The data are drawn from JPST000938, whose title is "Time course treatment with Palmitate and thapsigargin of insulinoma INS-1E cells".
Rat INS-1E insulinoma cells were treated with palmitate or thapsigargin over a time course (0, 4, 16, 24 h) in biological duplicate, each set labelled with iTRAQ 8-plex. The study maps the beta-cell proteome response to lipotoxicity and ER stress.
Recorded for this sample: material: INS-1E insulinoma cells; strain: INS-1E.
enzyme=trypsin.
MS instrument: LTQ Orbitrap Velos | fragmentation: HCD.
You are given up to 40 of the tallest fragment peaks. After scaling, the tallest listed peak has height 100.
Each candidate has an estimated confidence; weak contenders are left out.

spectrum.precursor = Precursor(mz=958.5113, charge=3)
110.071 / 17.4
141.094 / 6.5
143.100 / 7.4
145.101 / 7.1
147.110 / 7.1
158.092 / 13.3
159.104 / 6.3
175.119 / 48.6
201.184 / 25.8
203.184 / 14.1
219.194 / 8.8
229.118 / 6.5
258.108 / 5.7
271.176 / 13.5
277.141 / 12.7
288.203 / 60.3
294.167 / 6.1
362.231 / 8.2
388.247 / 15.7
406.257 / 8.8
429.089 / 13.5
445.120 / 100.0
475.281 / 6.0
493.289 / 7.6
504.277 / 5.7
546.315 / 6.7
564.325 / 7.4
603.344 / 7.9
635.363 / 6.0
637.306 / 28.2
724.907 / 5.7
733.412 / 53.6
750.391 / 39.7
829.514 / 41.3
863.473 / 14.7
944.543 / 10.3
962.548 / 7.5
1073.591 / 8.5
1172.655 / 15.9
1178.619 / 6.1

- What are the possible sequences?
  1) [+304.2054]-TSAADLVTETDHRVEDLIVSELR, confident

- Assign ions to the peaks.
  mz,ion
288.203,y2+
733.412,y12++
175.119,y1+
829.514,y7+
750.391,b5+
110.071,immonium H
1172.655,y10+
863.473,b6+
271.176,y2-NH3+
158.092,y1-NH3+
944.543,y8+
406.257,b1+
1073.591,y9+
603.344,y5+
493.289,b2+
962.548,b7+
564.325,b3+
546.315,b3-H2O+
229.118,int(DL)
294.167,int(HR)
475.281,b2-H2O+
635.363,b4+
504.277,y4+
724.907,y12-NH3++
258.108,int(AAD)

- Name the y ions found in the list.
  y1, y2, y4, y5, y7, y8, y9, y10 and y12.

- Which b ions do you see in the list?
  b1, b2, b3, b4, b5, b6 and b7.

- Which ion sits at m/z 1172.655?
  The peak at m/z 1172.655 is the ion y10+, which here means the last 10 residues (VEDLIVSELR), charge 1+.